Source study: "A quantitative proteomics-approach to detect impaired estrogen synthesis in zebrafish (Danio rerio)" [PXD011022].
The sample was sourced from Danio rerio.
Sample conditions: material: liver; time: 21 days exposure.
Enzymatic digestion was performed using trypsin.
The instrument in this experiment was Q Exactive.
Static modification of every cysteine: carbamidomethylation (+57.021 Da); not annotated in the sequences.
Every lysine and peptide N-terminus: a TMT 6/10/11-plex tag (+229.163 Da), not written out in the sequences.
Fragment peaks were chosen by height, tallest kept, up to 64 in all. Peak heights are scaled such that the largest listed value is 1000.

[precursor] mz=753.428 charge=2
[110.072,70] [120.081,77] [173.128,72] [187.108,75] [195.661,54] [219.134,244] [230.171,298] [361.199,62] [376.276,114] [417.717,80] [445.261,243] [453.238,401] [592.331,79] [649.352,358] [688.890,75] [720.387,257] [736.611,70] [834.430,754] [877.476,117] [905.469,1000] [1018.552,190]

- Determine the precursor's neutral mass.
  A neutral mass of 1504.841 Da follows from (m/z − 1.00728) × 2.

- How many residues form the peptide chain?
  It has 13 residues.

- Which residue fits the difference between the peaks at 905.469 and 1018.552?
  Gap: 113.083 | Match: leucine or isoleucine (L/I) | Residue mass: 113.084

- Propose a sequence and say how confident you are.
  SQFGANAILGVSL, probability 99%

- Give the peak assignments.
  120.081,imm. F
187.108,VS internal
219.134,y2
230.171,tag ion
445.261,b2
592.331,b3
649.352,b4
720.387,b5
834.430,b6
877.476,a7
905.469,b7
1018.552,b8

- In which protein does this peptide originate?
  phosphopyruvate hydratase (eno2, Q6GQM9), residues 104 to 116; it is shared, with other genes numbering 1.

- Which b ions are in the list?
  b2, b3, b4, b5, b6, b7 and b8.

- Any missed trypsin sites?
  No.

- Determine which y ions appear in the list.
  y2.